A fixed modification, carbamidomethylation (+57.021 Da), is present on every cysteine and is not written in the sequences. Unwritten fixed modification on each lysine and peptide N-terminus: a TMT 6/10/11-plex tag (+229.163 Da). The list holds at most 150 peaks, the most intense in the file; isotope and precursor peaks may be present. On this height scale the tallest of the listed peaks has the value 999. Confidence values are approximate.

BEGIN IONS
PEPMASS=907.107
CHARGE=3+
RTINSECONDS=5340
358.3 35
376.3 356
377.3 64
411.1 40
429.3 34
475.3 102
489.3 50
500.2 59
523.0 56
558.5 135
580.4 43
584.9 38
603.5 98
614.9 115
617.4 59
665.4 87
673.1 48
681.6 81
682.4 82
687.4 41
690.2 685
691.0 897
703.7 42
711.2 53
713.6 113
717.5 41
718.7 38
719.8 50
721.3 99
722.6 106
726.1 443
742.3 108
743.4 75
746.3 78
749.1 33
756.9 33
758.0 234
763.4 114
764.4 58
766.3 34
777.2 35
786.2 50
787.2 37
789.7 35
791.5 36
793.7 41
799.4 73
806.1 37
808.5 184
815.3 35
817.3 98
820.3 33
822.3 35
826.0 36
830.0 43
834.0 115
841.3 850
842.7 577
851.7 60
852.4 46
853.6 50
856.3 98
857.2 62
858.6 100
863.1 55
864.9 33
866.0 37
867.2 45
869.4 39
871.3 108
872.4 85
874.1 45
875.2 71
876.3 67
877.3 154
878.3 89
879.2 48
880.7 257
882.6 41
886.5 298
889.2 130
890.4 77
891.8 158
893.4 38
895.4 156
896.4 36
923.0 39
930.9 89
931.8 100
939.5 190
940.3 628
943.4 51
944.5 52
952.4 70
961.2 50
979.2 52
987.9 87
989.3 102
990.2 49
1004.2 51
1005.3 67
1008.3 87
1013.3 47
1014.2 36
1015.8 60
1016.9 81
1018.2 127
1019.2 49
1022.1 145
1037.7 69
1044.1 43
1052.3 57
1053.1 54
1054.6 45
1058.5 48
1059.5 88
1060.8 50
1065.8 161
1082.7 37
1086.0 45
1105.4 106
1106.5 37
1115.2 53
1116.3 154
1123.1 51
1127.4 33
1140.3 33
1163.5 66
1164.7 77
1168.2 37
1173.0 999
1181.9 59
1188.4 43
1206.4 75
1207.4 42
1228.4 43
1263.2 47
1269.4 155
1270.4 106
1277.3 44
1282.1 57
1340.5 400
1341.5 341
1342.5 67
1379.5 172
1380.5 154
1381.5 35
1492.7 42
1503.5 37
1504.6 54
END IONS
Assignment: QPTWVPDSEAPNCMNCQVK
Confidence in the match: 98%
Modifications: only the fixed ones; Elemental formula: C110[13C]8H185N29[15N]2O36S3; Calculated mass: 2718.2970 Da; Bond coverage: 12 of 18; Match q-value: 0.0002; Protein: Zinc finger FYVE domain-containing protein 16 (ZFYVE16, Q7Z3T8); Organism: Homo sapiens; Measured neutral mass: 2718.299 Da; Residues whose order the peaks leave open: Q1-W4, S8-E9, P11-C13
Peaks accounted for: 376.3 (y1) | 475.3 (y2) | 603.5 (y3) | 763.4 (y4) | 877.3 (y5) | 1008.3 (y6) | 1379.5 (y9) | 690.2 (y9^2+) | 726.1 (y10^2+) | 834.0 (y12^2+) | 891.8 (y13^2+) | 940.3 (y14^2+) | 989.3 (y15^2+) | 742.3 (b4) | 841.3 (b5) | 1269.4 (b9) | 1340.5 (b10) | 856.3 (b13^2+) | 1173.0 (b18^2+) | 930.9 (y14-H2O^2+) | 377.3 (y1 13C) | 764.4 (y4 13C) | 878.3 (y5 13C) | 1270.4 (b9 13C) | 1341.5 (b10 13C) | 1380.5 (y9 13C)

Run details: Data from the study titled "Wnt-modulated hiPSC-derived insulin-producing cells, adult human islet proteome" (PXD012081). Sample: Homo sapiens. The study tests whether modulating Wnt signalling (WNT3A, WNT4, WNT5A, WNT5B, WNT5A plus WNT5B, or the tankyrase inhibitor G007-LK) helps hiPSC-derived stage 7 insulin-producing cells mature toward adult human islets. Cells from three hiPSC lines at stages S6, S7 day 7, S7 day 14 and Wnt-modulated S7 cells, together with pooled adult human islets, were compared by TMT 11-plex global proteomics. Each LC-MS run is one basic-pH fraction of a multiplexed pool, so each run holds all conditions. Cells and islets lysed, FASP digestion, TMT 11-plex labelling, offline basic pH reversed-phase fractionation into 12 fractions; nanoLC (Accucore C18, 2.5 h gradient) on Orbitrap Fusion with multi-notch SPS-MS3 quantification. Peptides were produced with trypsin as the protease. The instrument in this experiment was Orbitrap Fusion; ions were fragmented by CID. Fragment tolerance: 0.5 m/z.